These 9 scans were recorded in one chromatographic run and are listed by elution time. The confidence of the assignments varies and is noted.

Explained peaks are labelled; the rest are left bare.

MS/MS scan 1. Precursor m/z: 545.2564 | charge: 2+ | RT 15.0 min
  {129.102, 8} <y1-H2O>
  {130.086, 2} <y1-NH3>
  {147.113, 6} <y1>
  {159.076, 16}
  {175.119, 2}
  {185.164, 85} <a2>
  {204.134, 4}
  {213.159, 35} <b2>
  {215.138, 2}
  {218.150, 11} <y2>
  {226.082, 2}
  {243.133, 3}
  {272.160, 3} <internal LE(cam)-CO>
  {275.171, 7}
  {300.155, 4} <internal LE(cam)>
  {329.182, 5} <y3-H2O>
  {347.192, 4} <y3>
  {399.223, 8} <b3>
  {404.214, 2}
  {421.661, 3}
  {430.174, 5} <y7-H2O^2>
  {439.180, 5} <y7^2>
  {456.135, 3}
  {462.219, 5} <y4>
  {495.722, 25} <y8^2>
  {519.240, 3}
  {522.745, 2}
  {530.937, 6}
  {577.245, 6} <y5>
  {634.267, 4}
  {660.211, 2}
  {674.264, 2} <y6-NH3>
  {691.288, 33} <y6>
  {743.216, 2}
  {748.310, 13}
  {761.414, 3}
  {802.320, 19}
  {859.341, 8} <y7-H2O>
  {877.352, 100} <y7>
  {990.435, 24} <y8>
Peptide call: VLE(cam)NDDEAK
P(correct): 75%

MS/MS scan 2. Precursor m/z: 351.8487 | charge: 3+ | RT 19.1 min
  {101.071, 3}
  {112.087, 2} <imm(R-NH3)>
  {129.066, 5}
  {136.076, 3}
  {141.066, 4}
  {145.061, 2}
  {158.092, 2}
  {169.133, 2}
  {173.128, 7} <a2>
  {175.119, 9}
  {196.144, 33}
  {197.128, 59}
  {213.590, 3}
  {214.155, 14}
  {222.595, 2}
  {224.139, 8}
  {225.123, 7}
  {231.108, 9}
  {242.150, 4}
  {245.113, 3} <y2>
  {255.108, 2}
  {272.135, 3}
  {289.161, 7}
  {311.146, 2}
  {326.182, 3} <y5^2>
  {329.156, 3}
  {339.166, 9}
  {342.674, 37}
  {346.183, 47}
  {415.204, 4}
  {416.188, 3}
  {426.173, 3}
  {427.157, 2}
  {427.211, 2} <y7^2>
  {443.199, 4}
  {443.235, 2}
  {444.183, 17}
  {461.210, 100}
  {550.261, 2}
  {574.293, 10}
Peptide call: SISDHRLPE
P(correct): 40%

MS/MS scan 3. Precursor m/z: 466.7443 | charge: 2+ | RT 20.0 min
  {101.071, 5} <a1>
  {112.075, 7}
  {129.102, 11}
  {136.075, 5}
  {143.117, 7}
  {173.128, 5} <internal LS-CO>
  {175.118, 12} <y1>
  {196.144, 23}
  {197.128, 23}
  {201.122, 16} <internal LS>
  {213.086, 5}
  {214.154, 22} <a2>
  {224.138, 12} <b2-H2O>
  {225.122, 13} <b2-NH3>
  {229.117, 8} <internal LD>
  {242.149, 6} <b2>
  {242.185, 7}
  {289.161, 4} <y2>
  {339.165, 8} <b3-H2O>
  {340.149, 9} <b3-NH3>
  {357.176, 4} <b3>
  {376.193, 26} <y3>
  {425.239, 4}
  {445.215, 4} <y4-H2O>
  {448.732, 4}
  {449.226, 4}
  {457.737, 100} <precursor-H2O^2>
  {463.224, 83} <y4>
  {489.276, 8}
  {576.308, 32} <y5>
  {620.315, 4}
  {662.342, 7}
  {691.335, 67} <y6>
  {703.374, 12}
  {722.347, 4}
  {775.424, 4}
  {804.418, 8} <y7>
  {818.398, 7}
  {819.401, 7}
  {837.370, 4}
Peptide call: QLDLSSNR
P(correct): 99%

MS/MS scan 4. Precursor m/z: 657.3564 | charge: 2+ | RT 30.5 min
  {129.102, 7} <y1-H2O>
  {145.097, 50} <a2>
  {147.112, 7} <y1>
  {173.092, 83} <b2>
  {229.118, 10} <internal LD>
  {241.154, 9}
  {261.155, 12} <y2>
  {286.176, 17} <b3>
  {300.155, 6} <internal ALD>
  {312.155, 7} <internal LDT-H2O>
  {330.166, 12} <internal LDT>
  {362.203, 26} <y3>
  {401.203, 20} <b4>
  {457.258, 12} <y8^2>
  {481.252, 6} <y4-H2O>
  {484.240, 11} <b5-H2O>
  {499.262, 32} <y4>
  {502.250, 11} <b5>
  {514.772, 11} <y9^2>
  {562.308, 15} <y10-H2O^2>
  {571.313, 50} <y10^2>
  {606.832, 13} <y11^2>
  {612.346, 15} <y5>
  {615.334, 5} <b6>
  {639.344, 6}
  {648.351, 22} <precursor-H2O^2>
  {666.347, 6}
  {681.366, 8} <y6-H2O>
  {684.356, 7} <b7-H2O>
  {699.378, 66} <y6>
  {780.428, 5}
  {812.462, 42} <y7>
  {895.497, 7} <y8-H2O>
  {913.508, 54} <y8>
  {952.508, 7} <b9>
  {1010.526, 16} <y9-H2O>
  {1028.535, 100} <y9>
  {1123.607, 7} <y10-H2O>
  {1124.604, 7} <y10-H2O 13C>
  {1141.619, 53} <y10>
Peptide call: TALDTLSLHTNK
P(correct): 99%

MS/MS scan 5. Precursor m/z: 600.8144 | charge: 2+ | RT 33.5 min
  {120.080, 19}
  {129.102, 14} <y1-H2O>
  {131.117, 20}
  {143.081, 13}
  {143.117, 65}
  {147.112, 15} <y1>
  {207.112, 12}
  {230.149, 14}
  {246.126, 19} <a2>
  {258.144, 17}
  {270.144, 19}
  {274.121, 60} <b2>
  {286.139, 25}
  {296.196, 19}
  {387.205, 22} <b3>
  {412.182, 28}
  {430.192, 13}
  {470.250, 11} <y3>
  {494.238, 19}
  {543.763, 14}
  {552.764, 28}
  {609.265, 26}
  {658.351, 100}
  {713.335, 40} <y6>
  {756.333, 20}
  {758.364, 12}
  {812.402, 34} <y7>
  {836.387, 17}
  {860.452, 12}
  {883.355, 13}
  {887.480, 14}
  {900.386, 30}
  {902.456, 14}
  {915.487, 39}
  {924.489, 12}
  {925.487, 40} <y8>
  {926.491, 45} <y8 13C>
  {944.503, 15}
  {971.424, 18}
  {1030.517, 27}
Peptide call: LC(cam)LVGADHWK with an M+2 precursor
P(correct): 90%

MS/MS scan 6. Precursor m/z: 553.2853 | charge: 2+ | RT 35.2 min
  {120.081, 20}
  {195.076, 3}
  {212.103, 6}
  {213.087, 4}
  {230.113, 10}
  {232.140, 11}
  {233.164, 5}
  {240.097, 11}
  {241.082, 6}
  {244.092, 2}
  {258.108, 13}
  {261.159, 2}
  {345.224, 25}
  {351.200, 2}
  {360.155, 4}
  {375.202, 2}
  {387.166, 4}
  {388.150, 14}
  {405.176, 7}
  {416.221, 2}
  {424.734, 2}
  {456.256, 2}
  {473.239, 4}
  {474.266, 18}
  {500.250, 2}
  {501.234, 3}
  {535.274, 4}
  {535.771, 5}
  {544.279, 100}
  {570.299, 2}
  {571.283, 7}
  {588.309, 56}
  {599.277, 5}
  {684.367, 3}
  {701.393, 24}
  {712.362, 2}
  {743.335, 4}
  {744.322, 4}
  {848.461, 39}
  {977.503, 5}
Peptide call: none found

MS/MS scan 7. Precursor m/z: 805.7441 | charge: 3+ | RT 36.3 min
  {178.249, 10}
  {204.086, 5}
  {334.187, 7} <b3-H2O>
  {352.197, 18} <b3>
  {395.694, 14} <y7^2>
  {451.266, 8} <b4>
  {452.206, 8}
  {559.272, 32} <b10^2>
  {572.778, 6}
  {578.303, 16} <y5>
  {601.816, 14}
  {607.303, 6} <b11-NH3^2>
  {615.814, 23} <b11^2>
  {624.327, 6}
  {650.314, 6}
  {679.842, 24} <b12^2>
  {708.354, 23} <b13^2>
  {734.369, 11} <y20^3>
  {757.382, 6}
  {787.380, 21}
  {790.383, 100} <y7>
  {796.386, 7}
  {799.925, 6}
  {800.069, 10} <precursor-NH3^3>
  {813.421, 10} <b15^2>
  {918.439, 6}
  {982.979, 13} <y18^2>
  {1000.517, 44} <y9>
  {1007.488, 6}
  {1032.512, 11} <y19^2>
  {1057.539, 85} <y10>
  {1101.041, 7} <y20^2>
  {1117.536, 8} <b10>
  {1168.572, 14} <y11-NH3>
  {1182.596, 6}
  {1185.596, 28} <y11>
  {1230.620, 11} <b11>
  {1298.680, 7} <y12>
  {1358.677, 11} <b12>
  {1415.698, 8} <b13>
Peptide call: LTHVDVSHNNLQGPIPDNAAFR
P(correct): 90%

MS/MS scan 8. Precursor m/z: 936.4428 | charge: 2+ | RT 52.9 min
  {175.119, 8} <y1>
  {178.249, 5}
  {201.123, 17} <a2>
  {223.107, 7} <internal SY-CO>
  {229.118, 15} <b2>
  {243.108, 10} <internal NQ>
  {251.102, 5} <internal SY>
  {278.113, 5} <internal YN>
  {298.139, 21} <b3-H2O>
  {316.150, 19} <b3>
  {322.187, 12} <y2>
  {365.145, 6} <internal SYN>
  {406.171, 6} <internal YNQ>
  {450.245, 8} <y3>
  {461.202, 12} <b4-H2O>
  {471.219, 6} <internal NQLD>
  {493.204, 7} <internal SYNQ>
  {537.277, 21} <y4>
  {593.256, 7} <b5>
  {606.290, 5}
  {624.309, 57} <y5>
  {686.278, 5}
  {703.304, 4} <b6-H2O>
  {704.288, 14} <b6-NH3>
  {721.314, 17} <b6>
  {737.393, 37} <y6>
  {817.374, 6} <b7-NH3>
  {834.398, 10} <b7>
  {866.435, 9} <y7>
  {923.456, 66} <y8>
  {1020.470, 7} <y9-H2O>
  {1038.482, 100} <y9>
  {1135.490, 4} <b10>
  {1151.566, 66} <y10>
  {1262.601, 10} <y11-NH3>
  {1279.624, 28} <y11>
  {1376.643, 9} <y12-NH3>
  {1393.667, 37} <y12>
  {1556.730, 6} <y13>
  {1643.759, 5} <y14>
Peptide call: DLSYNQLDGEISSQFR
P(correct): 99%

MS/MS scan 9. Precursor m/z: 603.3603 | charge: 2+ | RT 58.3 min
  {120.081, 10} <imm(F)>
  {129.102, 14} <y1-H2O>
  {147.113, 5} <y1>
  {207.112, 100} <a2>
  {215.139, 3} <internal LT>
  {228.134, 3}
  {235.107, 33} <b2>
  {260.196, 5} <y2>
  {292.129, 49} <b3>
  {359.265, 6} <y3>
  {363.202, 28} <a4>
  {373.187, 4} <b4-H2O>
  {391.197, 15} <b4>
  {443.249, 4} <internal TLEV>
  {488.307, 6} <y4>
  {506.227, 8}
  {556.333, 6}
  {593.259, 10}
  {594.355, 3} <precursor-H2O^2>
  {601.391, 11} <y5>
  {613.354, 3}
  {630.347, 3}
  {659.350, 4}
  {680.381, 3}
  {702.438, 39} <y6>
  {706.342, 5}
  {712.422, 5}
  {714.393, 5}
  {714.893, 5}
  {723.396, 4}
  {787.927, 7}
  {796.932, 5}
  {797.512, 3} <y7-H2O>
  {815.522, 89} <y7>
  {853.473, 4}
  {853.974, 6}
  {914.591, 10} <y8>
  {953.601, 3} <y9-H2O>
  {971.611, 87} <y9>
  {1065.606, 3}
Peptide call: SFGVLTLEVIK
P(correct): 99%

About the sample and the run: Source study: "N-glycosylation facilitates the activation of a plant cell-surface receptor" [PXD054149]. Origin (species): Arabidopsis thaliana. MIK2-HA immunopurified from 35S::MIK2-HA seedlings with anti-HA agarose, SDS-PAGE gel band in-gel trypsin digestion; nano-LC C18 60-min gradient, Orbitrap Fusion Lumos DDA with HCD-product-dependent EThcD for glycopeptides. Peptides were generated by digestion with trypsin. The instrument was Orbitrap Fusion Lumos, and the fragmentation method was HCD.